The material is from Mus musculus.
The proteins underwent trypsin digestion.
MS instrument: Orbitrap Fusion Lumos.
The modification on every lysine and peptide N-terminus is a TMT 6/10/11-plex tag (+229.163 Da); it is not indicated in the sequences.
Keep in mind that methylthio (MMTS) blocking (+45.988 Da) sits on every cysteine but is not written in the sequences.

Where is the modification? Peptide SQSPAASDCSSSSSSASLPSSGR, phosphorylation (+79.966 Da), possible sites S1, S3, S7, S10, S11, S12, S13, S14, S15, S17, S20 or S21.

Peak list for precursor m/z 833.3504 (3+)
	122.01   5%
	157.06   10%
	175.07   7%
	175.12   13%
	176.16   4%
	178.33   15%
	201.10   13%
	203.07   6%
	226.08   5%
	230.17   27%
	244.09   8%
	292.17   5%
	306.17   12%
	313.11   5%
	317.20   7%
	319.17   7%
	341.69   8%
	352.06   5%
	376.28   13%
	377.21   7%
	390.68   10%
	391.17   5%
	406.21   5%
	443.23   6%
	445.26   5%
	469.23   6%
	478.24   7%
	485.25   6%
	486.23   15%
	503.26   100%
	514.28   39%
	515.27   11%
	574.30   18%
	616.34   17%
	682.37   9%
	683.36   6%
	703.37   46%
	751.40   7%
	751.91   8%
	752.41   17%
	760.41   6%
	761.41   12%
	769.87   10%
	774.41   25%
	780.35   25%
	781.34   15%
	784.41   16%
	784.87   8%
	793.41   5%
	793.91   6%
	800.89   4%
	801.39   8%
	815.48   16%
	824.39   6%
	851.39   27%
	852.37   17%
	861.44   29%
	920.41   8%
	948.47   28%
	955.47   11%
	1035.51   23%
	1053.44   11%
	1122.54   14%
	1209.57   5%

Site = S3; peptide = SQS[Phospho]PAASDCSSSSSSASLPSSGR. The evidence from b1 at 317.20 and b2 at 445.26 fits S3 and not S1. b5 at 780.35 and b6 at 851.39 can be explained by S3 but not by S7. The site that agrees with b5 at 780.35, b6 at 851.39 and b8 at 1053.44 is S3 and not S10.

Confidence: very high, 99%
Ion assignments: 157.06 internal SS-H2O, 175.07 internal SS, 175.12 y1, 203.07 internal SD, 230.17 cleaved tag, 317.20 b1, 319.17 y3, 352.06 internal SDC, 406.21 y4, 445.26 b2, 485.25 y5-H2O, 486.23 y5-NH3, 503.26 y5, 514.28 b3-H3PO4, 616.34 y6, 682.37 b5-H3PO4, 703.37 y7, 774.41 y8, 780.35 b5, 851.39 b6, 861.44 y9, 920.41 b7-H2O, 948.47 y10, 955.47 b8-H3PO4, 1035.51 y11, 1053.44 b8, 1122.54 y12, 1209.57 y13